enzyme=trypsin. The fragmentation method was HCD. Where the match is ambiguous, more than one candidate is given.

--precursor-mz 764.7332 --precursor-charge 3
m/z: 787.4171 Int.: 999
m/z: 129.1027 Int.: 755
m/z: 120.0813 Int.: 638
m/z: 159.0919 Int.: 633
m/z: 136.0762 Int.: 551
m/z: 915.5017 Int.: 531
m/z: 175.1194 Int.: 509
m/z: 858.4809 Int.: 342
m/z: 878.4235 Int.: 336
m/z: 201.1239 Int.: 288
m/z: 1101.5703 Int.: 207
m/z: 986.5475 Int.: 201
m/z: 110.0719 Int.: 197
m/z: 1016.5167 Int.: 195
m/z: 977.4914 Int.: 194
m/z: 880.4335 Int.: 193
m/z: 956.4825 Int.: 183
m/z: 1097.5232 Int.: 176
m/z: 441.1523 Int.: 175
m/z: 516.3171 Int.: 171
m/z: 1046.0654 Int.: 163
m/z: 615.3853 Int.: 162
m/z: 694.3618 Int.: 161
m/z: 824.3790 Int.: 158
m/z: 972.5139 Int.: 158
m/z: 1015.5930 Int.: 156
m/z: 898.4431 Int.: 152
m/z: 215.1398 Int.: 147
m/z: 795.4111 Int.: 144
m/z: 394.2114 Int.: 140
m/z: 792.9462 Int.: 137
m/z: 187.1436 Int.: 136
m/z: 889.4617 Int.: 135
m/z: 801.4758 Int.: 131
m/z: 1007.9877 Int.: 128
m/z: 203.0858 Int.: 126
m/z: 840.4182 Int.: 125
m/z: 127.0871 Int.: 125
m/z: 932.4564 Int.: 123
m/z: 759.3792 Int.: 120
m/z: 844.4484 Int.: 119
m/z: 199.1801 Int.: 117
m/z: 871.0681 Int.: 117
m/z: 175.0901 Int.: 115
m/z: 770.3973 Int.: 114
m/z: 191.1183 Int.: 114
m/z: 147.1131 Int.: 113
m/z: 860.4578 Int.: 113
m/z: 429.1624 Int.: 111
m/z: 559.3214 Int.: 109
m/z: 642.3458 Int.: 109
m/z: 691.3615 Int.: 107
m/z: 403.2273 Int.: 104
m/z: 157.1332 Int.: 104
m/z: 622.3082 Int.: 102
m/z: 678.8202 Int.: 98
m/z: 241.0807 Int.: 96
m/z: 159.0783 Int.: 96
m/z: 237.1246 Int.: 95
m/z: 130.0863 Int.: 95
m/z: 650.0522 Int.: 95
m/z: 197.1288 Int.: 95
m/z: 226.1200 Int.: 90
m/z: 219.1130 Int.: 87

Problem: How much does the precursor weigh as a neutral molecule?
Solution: From (m/z − 1.00728) × 3 we get 2291.178 Da.

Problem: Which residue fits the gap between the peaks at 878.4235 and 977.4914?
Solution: Observed difference: 99.0679. Matching residue: valine (V). Residue mass: 99.0684.

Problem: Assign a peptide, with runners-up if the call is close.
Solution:
#1 AMFSGRVEVLTDAGGWVLIDR, 99%

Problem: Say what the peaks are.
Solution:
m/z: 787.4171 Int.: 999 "?"
m/z: 129.1027 Int.: 755 "?"
m/z: 120.0813 Int.: 638 "Imm-F"
m/z: 159.0919 Int.: 633 "Imm-W"
m/z: 136.0762 Int.: 551 "?"
m/z: 915.5017 Int.: 531 "y8"
m/z: 175.1194 Int.: 509 "y1"
m/z: 858.4809 Int.: 342 "y7"
m/z: 878.4235 Int.: 336 "b8"
m/z: 201.1239 Int.: 288 "?"
m/z: 1101.5703 Int.: 207 "y10"
m/z: 986.5475 Int.: 201 "y9"
m/z: 110.0719 Int.: 197 "?"
m/z: 1016.5167 Int.: 195 "?"
m/z: 977.4914 Int.: 194 "b9"
m/z: 880.4335 Int.: 193 "b17-NH3(2+)"
m/z: 956.4825 Int.: 183 "?"
m/z: 1097.5232 Int.: 176 "?"
m/z: 441.1523 Int.: 175 "?"
m/z: 516.3171 Int.: 171 "y4"
m/z: 1046.0654 Int.: 163 "?"
m/z: 615.3853 Int.: 162 "y5"
m/z: 694.3618 Int.: 161 "?"
m/z: 824.3790 Int.: 158 "?"
m/z: 972.5139 Int.: 158 "?"
m/z: 1015.5930 Int.: 156 "?"
m/z: 898.4431 Int.: 152 "?"
m/z: 215.1398 Int.: 147 "?"
m/z: 795.4111 Int.: 144 "?"
m/z: 394.2114 Int.: 140 "?"
m/z: 792.9462 Int.: 137 "?"
m/z: 187.1436 Int.: 136 "?"
m/z: 889.4617 Int.: 135 "?"
m/z: 801.4758 Int.: 131 "?"
m/z: 1007.9877 Int.: 128 "?"
m/z: 203.0858 Int.: 126 "b2"
m/z: 840.4182 Int.: 125 "?"
m/z: 127.0871 Int.: 125 "?"
m/z: 932.4564 Int.: 123 "?"
m/z: 759.3792 Int.: 120 "?"
m/z: 844.4484 Int.: 119 "?"
m/z: 199.1801 Int.: 117 "?"
m/z: 871.0681 Int.: 117 "?"
m/z: 175.0901 Int.: 115 "a2"
m/z: 770.3973 Int.: 114 "?"
m/z: 191.1183 Int.: 114 "?"
m/z: 147.1131 Int.: 113 "?"
m/z: 860.4578 Int.: 113 "?"
m/z: 429.1624 Int.: 111 "?"
m/z: 559.3214 Int.: 109 "?"
m/z: 642.3458 Int.: 109 "?"
m/z: 691.3615 Int.: 107 "?"
m/z: 403.2273 Int.: 104 "y3"
m/z: 157.1332 Int.: 104 "?"
m/z: 622.3082 Int.: 102 "?"
m/z: 678.8202 Int.: 98 "?"
m/z: 241.0807 Int.: 96 "?"
m/z: 159.0783 Int.: 96 "?"
m/z: 237.1246 Int.: 95 "?"
m/z: 130.0863 Int.: 95 "?"
m/z: 650.0522 Int.: 95 "?"
m/z: 197.1288 Int.: 95 "?"
m/z: 226.1200 Int.: 90 "?"
m/z: 219.1130 Int.: 87 "?"

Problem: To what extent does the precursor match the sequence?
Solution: +2.0 ppm, based on a calculated m/z of 764.7317.

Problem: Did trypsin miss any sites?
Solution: 1 found, after R6.

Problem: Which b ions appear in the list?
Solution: b2, b8 and b9.